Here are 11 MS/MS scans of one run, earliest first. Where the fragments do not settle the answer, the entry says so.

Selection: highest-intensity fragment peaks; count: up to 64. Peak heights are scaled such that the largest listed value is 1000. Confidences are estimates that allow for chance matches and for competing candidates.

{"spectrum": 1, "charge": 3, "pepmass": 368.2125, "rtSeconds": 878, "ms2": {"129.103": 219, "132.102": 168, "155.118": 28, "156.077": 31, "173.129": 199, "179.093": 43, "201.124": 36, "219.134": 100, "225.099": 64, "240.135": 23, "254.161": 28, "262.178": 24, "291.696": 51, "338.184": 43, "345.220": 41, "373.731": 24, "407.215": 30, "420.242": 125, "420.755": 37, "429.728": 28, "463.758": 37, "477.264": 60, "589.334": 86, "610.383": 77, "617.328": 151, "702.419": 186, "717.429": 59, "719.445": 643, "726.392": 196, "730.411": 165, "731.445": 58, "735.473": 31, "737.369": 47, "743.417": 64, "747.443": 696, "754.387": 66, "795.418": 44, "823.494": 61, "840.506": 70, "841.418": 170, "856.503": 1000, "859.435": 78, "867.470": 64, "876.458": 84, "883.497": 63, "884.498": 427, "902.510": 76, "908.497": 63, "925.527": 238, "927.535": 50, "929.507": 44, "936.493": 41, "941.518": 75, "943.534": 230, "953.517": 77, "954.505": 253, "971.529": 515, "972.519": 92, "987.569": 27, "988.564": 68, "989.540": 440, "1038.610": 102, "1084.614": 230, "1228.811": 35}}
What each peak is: 856.503 a7, 747.443 b6, 719.445 a6, 971.529 b8, 989.540 y8, 884.498 b7, 954.505 b8-NH3, 943.534 a8, 132.102 y1, 730.411 b6-NH3, 219.134 y2, 972.519 y8-NH3, 610.383 b5, 953.517 b8-H2O, 867.470 b7-NH3, 477.264 b8-H2O²⁺, 338.184 y3-H2O, 201.124 y2-H2O, 262.178 b4²⁺
Possible peptides:
* IPRRSHHSI (almost certain, 99%)
Theoretical neutral mass: 1101.6156 Da
Precursor error: +0.1 ppm
Share of listed intensity explained: 59%
Source protein: E3 ubiquitin-protein ligase RLIM (RLIM, Q9NVW2)

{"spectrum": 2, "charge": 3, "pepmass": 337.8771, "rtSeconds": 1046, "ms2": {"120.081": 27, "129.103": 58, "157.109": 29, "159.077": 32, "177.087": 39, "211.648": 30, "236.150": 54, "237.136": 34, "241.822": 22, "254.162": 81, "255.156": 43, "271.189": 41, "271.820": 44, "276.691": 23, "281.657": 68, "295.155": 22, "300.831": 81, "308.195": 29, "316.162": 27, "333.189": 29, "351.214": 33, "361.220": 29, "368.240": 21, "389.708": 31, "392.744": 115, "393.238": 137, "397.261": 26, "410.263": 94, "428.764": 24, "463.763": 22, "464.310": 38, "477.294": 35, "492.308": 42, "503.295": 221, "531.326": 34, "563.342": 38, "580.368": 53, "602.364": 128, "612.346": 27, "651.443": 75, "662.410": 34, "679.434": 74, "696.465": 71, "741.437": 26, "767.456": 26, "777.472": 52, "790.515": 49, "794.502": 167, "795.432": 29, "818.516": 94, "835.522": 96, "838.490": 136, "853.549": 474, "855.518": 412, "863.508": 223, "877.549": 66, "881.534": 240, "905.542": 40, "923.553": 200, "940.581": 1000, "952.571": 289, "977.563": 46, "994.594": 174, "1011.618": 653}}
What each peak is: 1011.618 p, 855.518 y8, 503.295 y5, 393.238 b3-NH3, 838.490 y8-NH3, 602.364 y6, 818.516 b7-NH3, 410.263 b3, 254.162 b2, 651.443 a6, 679.434 b6, 236.150 b2-H2O, 580.368 b5, 492.308 b4-NH3, 905.542 b8-NH3, 177.087 y2, 563.342 b5-NH3, 237.136 b2-NH3, 662.410 b6-NH3, 159.077 y2-H2O, 333.189 y3, 316.162 y3-NH3, 741.437 y7-NH3
Possible peptides:
* RPRVAVRSA (almost certain, 99%)
Theoretical neutral mass: 1010.6097 Da
Precursor error: -0.3 ppm
Share of listed intensity explained: 38%
Source protein: Keratin, type II cytoskeletal 7 (KRT7, P08729)

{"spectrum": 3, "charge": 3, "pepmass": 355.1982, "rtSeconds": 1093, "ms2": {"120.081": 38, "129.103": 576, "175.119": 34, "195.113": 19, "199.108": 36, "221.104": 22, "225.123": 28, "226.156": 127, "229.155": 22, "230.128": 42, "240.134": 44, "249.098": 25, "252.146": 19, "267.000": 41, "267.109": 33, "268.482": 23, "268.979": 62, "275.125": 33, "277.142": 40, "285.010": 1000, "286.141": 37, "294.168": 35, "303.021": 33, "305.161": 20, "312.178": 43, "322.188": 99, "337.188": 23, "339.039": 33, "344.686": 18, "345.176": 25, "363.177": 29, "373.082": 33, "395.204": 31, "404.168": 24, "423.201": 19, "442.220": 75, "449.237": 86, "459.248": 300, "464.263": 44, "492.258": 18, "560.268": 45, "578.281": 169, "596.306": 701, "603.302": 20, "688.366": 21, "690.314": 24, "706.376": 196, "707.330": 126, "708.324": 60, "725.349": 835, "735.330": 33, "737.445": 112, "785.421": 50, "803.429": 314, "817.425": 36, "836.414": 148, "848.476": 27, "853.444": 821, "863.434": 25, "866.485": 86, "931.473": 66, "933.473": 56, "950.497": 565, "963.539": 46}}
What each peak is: 725.349 y5, 853.444 y6, 596.306 y4, 950.497 y7, 459.248 y3, 836.414 y6-NH3, 226.156 internal PK, 322.188 y2, 442.220 y3-NH3, 708.324 y5-NH3, 933.473 y7-NH3, 785.421 internal PKEHHR, 560.268 internal EHHR, 230.128 y3²⁺, 120.081 F immonium, 294.168 b5-H2O²⁺, 275.125 internal HH, 267.109 internal EH, 395.204 internal KEH, 363.177 y5²⁺, 249.098 internal EH-H2O, 404.168 internal EHH, 305.161 y2-NH3, 492.258 internal PKEH
Possible peptides:
* IPKEHHRF (almost certain, 99%)
Theoretical neutral mass: 1062.5723 Da
Precursor error: +0.4 ppm
Share of listed intensity explained: 53%
Source protein: Vigilin (HDLBP, Q00341)

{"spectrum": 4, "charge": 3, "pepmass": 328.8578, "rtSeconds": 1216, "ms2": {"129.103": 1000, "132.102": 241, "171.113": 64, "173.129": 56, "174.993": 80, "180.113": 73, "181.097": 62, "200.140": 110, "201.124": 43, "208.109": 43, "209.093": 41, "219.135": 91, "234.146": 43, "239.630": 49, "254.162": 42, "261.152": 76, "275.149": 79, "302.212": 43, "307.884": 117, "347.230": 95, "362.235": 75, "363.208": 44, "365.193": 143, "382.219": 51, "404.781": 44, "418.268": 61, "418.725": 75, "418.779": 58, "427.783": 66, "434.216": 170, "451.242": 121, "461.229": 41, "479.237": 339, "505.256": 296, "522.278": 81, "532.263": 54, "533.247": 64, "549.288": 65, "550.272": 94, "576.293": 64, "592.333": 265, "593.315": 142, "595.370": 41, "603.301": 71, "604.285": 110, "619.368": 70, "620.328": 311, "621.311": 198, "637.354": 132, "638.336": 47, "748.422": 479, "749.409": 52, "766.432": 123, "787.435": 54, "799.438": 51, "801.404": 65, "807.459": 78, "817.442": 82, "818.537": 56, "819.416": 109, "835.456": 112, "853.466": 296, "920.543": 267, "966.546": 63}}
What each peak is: 748.422 b7-H2O, 479.237 b4-NH3, 620.328 b6-H2O, 853.466 b8, 132.102 y1, 621.311 b6-NH3, 365.193 b3-NH3, 766.432 b7, 835.456 b8-H2O, 200.140 internal AK, 347.230 y3, 550.272 b5-NH3, 219.135 y2, 275.149 b5-H2O²⁺, 418.725 b8-NH3²⁺, 549.288 b5-H2O, 418.268 y4, 749.409 b7-NH3, 382.219 b3, 239.630 b4-H2O²⁺, 638.336 b6, 208.109 b2-H2O, 201.124 y2-H2O, 254.162 internal PR, 209.093 b2-NH3
Possible peptides:
* QPRNAAKSL (almost certain, 99%)
Theoretical neutral mass: 983.5512 Da
Precursor error: +0.3 ppm
Share of listed intensity explained: 42%
Source protein: Spermatogenesis-associated serine-rich protein 2 (SPATS2, Q86XZ4)

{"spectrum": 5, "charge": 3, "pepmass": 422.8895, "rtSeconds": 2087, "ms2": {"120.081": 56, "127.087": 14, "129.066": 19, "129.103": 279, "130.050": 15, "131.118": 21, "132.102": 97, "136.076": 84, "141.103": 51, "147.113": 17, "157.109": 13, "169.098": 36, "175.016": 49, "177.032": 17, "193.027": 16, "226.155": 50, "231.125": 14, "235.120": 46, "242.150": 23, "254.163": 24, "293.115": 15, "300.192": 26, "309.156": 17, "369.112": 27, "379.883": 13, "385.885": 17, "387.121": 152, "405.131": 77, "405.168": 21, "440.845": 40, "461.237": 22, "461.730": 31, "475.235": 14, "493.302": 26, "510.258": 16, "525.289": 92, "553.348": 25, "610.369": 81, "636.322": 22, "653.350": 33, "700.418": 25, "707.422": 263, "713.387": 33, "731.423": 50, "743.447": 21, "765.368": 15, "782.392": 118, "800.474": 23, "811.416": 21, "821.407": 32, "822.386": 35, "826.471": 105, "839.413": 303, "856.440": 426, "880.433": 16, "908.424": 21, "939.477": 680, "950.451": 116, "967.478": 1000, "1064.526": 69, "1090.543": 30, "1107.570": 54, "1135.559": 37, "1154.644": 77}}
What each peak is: 967.478 b9, 939.477 a9, 839.413 b8, 782.392 b7, 950.451 b9-NH3, 132.102 y1, 525.289 b4, 1064.526 b10, 1107.570 a11, 1135.559 b11, 822.386 b8-NH3, 653.350 b6, 821.407 b8-H2O, 300.192 y3, 254.163 b2, 636.322 b6-NH3, 811.416 a8, 765.368 b7-NH3, 475.235 b9-H2O²⁺
Possible peptides:
* RPRDGAEGQPAL (almost certain, 99%)
Theoretical neutral mass: 1265.6476 Da
Precursor error: -0.8 ppm
Share of listed intensity explained: 53%
Source protein: Zinc finger and BTB domain-containing protein 17 (ZBTB17, Q13105)

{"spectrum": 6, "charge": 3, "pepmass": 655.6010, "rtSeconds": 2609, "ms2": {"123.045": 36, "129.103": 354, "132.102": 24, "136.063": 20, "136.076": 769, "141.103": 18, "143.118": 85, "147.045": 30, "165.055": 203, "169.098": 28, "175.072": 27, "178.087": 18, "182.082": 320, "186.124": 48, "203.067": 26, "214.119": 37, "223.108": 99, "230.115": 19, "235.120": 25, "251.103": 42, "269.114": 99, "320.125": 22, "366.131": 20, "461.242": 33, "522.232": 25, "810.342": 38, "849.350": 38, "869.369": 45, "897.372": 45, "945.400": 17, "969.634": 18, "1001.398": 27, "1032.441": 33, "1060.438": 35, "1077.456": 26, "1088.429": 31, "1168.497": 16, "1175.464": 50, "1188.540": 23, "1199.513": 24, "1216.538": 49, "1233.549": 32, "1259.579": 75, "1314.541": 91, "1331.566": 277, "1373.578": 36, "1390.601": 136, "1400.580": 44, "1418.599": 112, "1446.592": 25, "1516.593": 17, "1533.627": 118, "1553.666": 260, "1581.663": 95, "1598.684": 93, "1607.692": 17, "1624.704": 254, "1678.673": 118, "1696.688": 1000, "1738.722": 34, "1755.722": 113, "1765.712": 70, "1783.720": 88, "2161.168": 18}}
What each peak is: 1696.688 b15, 136.076 Y immonium, 182.082 y1, 1331.566 b12, 1553.666 a14, 1390.601 a13, 1678.673 b15-H2O, 1755.722 a16, 1418.599 b13, 223.108 a2, 269.114 y2, 1581.663 b14, 1314.541 b12-NH3, 1783.720 b16, 1765.712 b16-H2O, 1216.538 b11, 897.372 b9, 1400.580 b13-H2O, 251.103 b2, 810.342 b8, 1060.438 b10, 1032.441 a10, 175.072 internal SS, 203.067 internal SD, 522.232 b4, 1199.513 b11-NH3, 1188.540 a11, 366.131 b3
Possible peptides:
* YSDRSSGGSYRDSYDSY (almost certain, 99%)
Theoretical neutral mass: 1963.7820 Da
Precursor error: -0.4 ppm
Share of listed intensity explained: 67%
Source protein: Cold-inducible RNA-binding protein (CIRBP, Q14011)

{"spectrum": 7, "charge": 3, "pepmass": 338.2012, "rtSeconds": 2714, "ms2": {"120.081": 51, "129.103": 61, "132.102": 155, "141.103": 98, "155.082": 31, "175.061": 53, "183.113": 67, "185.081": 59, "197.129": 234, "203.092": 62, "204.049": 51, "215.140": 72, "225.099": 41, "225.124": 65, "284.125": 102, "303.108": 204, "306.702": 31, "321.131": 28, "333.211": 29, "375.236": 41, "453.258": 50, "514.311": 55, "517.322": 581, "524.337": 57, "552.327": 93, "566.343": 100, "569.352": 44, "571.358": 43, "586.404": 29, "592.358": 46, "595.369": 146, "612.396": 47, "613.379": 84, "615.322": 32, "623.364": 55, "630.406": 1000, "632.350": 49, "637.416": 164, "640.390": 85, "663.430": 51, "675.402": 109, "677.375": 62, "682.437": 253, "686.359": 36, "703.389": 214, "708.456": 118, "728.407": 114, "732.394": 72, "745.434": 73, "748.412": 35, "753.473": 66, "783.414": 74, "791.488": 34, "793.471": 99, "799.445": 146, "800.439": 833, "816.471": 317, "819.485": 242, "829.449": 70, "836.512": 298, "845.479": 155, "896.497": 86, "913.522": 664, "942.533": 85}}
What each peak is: 630.406 y5, 913.522 y8, 816.471 y7, 197.129 b2, 132.102 y1, 799.445 y7-NH3, 728.407 y6-NH3, 284.125 internal PAD, 896.497 y8-NH3, 613.379 y5-NH3, 745.434 y6, 514.311 y4-NH3, 612.396 y5-H2O, 375.236 y3, 306.702 y5-H2O²⁺
Possible peptides:
* VPADVRSRL (almost certain, 99%)
Theoretical neutral mass: 1011.5825 Da
Precursor error: -0.7 ppm
Share of listed intensity explained: 37%
Source protein: Transcription factor HES-4 (HES4, Q9HCC6)

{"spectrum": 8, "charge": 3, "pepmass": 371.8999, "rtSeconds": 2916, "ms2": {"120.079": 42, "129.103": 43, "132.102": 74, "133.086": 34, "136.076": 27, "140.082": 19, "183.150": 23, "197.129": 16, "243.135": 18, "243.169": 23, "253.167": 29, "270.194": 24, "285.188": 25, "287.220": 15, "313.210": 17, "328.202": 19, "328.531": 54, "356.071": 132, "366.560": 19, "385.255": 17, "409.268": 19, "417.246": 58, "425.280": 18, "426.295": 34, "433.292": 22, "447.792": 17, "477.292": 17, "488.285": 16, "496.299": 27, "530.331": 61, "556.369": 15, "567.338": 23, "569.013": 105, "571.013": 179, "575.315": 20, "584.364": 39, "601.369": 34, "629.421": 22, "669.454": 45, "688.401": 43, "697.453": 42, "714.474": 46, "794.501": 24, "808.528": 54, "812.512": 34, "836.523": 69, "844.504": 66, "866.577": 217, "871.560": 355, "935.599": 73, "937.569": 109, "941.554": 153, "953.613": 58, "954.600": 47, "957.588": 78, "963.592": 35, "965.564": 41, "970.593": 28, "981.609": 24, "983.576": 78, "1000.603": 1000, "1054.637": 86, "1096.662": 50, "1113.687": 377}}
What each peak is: none made
Possible peptides: unidentified

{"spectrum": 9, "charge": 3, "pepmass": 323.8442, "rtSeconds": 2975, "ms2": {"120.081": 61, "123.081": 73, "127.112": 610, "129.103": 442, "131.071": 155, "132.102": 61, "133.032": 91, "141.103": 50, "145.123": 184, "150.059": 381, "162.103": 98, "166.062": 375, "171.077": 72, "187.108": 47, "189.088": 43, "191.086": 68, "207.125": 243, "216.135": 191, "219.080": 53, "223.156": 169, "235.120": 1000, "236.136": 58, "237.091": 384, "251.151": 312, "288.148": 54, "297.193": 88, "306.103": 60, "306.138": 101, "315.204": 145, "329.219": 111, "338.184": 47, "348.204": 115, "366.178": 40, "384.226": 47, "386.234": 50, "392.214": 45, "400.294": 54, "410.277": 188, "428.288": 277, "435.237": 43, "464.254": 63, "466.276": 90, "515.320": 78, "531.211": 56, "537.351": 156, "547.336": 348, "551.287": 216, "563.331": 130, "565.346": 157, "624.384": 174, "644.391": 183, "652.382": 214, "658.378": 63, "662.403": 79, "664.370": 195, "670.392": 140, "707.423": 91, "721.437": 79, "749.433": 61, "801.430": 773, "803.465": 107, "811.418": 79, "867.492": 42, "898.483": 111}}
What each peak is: 801.430 y7, 237.091 y2, 150.059 y1, 428.288 internal LSKV, 551.287 y5, 664.370 y6, 315.204 internal SKV, 563.331 internal PHLSK, 348.204 internal PHL, 898.483 y8, 329.219 internal LSK, 466.276 internal HLSK, 297.193 internal SKV-H2O, 662.403 internal PHLSKV, 464.254 y4, 288.148 b3-H2O, 219.080 y2-H2O, 141.103 a2, 338.184 internal HLS, 392.214 y7-H2O²⁺, 435.237 internal PHLS
Possible peptides:
* APHLSKVSM (almost certain, 99%)
Theoretical neutral mass: 968.5113 Da
Precursor error: -0.6 ppm
Share of listed intensity explained: 33%
Source protein: Rho GTPase-activating protein 18 (ARHGAP18, Q8N392)

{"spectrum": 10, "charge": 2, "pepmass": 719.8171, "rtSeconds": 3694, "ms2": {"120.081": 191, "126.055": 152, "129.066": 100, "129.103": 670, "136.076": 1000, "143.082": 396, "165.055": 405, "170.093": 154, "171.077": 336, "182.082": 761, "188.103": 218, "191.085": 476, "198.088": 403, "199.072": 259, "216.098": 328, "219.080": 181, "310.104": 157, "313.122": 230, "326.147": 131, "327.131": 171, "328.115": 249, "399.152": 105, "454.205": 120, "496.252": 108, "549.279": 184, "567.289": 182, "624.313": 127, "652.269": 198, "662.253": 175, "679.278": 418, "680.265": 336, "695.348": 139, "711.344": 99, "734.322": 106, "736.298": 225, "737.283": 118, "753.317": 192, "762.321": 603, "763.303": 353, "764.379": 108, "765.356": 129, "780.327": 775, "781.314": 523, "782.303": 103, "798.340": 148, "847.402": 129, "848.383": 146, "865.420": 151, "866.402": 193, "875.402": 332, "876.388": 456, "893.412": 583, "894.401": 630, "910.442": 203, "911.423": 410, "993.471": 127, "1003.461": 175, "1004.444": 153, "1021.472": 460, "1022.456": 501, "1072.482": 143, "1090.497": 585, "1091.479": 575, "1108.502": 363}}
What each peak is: 136.076 Y immonium, 780.327 b8-H2O, 182.082 y1, 894.401 b9-NH3, 893.412 b9-H2O, 781.314 b8-NH3, 1022.456 b10-NH3, 191.085 internal SM-CO, 1021.472 b10-H2O, 679.278 b7-H2O, 911.423 b9, 198.088 b2-H2O, 1108.502 b11-H2O, 680.265 b7-NH3, 216.098 b2, 199.072 b2-NH3, 328.115 b3-NH3, 313.122 y2, 188.103 a2, 219.080 internal SM, 327.131 b3-H2O, 798.340 b8, 326.147 internal SHT, 399.152 b4-NH3, 129.066 internal AG
Possible peptides:
* QSEAGSHTLQSMY (highly likely, 90%)
Theoretical neutral mass: 1437.6194 Da
Precursor error: +0.1 ppm
Share of listed intensity explained: 52%
Source protein: HLA class I histocompatibility antigen, B alpha chain (HLA-B, P01889)

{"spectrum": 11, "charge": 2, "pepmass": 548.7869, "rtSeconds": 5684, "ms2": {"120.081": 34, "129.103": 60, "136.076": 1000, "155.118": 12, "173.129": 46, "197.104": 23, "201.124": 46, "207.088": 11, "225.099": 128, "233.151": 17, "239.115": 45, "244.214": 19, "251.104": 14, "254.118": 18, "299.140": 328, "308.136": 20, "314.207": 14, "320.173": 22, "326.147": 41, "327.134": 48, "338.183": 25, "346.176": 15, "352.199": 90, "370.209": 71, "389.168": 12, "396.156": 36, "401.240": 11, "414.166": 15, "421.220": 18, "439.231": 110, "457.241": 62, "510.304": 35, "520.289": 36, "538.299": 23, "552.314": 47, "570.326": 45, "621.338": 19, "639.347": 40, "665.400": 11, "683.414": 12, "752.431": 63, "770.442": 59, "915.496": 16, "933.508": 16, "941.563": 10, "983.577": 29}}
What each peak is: 136.076 Y immonium, 299.140 a2, 225.099 internal SH, 439.231 y4-H2O, 352.199 y3-H2O, 370.209 y3, 752.431 y7-H2O, 457.241 y4, 770.442 y7, 327.134 b2, 552.314 y5-H2O, 173.129 internal SI-CO, 201.124 internal SI, 570.326 y5, 239.115 internal HT, 326.147 internal SHT, 396.156 b3-H2O, 338.183 internal ISH, 197.104 internal SH-CO, 320.173 internal ISH-H2O, 308.136 internal SHT-H2O, 233.151 y2, 915.496 y8-H2O, 933.508 y8, 414.166 b3, 314.207 internal SII, 251.104 internal YS, 683.414 y6, 665.400 y6-H2O, 207.088 internal SH-H2O, 401.240 internal SIIS
Possible peptides:
* YYSIISHTL (almost certain, 99%)
Theoretical neutral mass: 1095.5601 Da
Precursor error: -0.7 ppm
Share of listed intensity explained: 87%
Source protein: Proto-oncogene tyrosine-protein kinase ROS (ROS1, P08922)

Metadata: Sampled organism(s): Homo sapiens. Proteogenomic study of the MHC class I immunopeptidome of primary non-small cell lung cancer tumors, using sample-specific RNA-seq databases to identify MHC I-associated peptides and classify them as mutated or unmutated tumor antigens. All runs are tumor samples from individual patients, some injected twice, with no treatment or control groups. Sample details: material: lung tumor tissue; clinical group: non-small cell lung carcinoma; extract: MHC class I immunoprecipitation (W6/32), eluted peptides. Enzyme field: none; sample not digested. Acquired on orbitrap.